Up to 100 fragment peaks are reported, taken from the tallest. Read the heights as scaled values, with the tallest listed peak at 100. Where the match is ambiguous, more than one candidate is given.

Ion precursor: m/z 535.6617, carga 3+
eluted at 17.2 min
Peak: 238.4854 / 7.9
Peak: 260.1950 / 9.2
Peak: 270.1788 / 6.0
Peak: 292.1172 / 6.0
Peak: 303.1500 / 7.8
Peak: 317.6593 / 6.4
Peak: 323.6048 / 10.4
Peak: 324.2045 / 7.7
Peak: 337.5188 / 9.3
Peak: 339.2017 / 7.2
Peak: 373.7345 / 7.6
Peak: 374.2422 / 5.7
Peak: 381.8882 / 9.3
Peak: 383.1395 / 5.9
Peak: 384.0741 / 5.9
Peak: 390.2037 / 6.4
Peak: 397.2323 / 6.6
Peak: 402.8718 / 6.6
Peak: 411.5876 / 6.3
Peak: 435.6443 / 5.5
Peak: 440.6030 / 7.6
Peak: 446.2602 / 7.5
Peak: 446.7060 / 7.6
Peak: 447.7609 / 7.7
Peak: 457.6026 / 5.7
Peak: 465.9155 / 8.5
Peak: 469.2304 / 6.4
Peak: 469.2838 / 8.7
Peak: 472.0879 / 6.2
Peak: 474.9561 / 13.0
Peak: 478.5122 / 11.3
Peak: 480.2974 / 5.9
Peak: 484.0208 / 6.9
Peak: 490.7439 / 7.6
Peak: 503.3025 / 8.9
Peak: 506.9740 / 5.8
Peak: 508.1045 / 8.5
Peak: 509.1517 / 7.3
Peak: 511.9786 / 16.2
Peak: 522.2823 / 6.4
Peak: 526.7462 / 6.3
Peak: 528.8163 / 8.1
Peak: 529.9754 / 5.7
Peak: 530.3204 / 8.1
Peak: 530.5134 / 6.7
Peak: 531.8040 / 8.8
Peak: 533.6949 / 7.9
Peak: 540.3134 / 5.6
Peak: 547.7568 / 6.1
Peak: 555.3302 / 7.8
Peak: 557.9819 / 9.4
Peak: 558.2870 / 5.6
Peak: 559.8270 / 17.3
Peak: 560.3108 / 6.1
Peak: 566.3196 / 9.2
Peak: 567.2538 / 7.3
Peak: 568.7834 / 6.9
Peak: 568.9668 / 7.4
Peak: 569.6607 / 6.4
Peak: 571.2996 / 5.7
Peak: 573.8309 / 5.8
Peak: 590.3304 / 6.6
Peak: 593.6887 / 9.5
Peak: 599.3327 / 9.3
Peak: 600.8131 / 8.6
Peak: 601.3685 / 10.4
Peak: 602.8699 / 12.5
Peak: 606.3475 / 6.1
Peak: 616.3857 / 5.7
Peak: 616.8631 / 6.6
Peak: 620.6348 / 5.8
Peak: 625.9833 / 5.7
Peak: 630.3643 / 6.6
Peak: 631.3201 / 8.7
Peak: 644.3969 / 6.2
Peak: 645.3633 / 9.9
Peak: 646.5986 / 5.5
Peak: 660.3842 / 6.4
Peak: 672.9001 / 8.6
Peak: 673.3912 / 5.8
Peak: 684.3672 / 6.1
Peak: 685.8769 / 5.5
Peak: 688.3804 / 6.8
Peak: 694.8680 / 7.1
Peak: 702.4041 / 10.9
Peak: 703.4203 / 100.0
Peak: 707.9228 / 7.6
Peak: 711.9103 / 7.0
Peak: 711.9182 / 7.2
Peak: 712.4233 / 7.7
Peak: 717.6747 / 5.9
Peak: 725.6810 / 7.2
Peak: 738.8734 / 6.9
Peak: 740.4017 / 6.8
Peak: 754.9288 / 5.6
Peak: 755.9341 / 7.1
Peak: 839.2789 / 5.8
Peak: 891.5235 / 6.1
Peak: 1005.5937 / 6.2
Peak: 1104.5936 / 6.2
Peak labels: y2 +LK at 260.1950; y3 +N at 374.2422; y5 +NI at 601.3685; y9(2+) at 540.3134; y12(2+) +GIR at 703.4203; y12(3+) at 469.2838; y13(3+) +K at 511.9786; b8 at 891.5235; b8(2+) at 446.2602; b10(2+) +IN at 559.8270; b12(2+) +IN at 673.3912; y9-NH3(2+) at 531.8040; p-NH3(3+) at 529.9754; int(RHEV) at 522.2823
Best candidate: AKGIRHEVININLK 99%
Mods: none | Monoisotopic mass: 1603.9522 Da | Mass error: +6.9 ppm | Backbone bonds with an ion: 8 of 13 | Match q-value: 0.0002 | Measured neutral mass: 1603.963 Da

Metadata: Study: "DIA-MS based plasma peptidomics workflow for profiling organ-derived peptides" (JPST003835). The sample was obtained from Mus musculus. Proteolytic digestion was not part of the sample preparation. Instrument of acquisition: timsTOF HT.